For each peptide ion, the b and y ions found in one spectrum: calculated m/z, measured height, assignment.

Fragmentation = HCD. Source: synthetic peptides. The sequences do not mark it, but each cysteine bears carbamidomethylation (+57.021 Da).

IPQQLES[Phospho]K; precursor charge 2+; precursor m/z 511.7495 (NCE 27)
147.113 20 y1
211.144 37 b2
314.111 8 y2
339.203 10 b3
455.208 100 y7^2
467.261 16 b4
580.345 9 b5
709.388 13 b6
909.408 36 y7

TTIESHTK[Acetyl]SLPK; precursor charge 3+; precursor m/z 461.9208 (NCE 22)
203.103 18 b2
244.166 3 y2
426.751 2 y7^2
470.267 10 y8^2
534.788 20 y9^2
591.330 100 y10^2
641.854 21 y11^2
715.435 2 y6
939.526 2 y8

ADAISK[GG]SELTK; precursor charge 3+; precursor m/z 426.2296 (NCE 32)
147.113 31 y1
187.071 76 b2
248.160 42 y2
258.108 35 b3
361.245 22 y3
371.193 2 b4
410.232 5 y6^2
453.748 28 y7^2
490.287 17 y4
510.290 9 y8^2
545.809 2 y9^2
577.319 99 y5
819.457 19 y6
906.489 100 y7
1019.573 5 y8

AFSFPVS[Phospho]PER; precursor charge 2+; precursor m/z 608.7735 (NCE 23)
175.119 5 y1
219.113 26 b2
306.145 22 b3
382.671 33 y6^2
401.214 7 y3
453.213 8 b4
456.205 19 y7^2
499.721 13 y8^2
568.213 5 y4
573.255 3 y9^2
764.334 100 y6
911.402 12 y7
998.434 41 y8

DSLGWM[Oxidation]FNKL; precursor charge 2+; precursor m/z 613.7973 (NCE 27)
132.102 11 y1
203.066 40 b2
260.197 34 y2
316.150 14 b3
373.172 29 b4
374.240 19 y3
427.715 9 y6^2
456.226 6 y7^2
512.768 56 y8^2
521.308 25 y4
548.250 5 b9^2
559.251 10 b5
668.344 34 y5
706.286 11 b6
853.355 5 b7
854.423 26 y6
911.444 100 y7
967.398 5 b8
1024.528 14 y8
1095.493 2 b9

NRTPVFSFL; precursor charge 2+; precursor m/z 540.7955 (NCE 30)
132.102 16 y1
235.130 1 b4^2
271.151 4 b2
279.170 50 y2
284.664 2 b5^2
358.198 5 b6^2
366.202 5 y3
372.199 6 b3
401.714 18 b7^2
475.248 3 b8^2
513.271 3 y4
568.320 53 b5
709.392 2 y6
715.389 56 b6
802.421 100 b7
949.489 34 b8